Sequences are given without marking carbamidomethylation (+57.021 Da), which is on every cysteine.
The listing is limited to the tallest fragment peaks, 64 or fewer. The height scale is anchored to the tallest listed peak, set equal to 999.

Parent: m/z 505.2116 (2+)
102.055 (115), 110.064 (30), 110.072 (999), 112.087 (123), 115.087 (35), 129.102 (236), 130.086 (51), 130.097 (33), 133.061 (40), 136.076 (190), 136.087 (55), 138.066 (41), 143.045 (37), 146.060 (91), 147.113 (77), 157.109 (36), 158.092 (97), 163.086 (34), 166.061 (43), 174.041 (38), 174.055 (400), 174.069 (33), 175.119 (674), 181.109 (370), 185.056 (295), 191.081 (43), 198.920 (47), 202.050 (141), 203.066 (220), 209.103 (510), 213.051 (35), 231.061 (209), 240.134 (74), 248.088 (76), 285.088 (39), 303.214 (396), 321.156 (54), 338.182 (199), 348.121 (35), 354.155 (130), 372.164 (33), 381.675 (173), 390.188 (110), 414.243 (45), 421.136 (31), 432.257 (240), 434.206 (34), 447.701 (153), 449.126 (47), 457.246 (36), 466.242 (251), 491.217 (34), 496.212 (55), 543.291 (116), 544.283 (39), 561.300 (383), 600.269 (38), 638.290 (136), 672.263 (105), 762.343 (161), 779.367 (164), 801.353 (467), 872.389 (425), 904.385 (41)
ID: DDW(diox)EEKR (good, 90%)
Modified residues: dioxidation on W3; Mass error: -6.1 ppm; Share of listed intensity explained: 37%; Protein: Matrin-3 (MATR3, P43243); Taxon: Homo sapiens; Measured neutral mass: 1008.409 Da
Fragment assignments:
102.055 115 Imm-E
110.064 30 n/a
110.072 999 n/a
112.087 123 Imm-R-NH3
115.087 35 n/a
129.102 236 n/a
130.086 51 n/a
130.097 33 n/a
133.061 40 n/a
136.076 190 n/a
136.087 55 n/a
138.066 41 n/a
143.045 37 n/a
146.060 91 n/a
147.113 77 n/a
157.109 36 y1-H2O
158.092 97 y1-NH3
163.086 34 n/a
166.061 43 n/a
174.041 38 n/a
174.055 400 n/a
174.069 33 n/a
175.119 674 y1
181.109 370 n/a
185.056 295 n/a
191.081 43 n/a
198.920 47 n/a
202.050 141 n/a
203.066 220 a2
209.103 510 n/a
213.051 35 b2-H2O
231.061 209 b2
240.134 74 n/a
248.088 76 n/a
285.088 39 n/a
303.214 396 y2
321.156 54 n/a
338.182 199 n/a
348.121 35 n/a
354.155 130 n/a
372.164 33 n/a
381.675 173 y5-NH3++
390.188 110 y5++
414.243 45 y3-H2O
421.136 31 a3
432.257 240 y3
434.206 34 n/a
447.701 153 y6++
449.126 47 b3
457.246 36 n/a
466.242 251 n/a
491.217 34 n/a
496.212 55 precursor-H2O++
543.291 116 y4-H2O
544.283 39 n/a
561.300 383 y4
600.269 38 n/a
638.290 136 n/a
672.263 105 n/a
762.343 161 y5-NH3
779.367 164 y5
801.353 467 n/a
872.389 425 n/a
904.385 41 n/a

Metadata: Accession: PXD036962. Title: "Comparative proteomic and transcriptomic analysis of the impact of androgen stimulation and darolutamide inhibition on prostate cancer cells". The sample under study is from Homo sapiens. Experimental condition: strain: VCaP; material: prostate cancer cell line. Digestion of the proteins employed trypsin. Spectra were recorded on Q Exactive Plus using HCD fragmentation.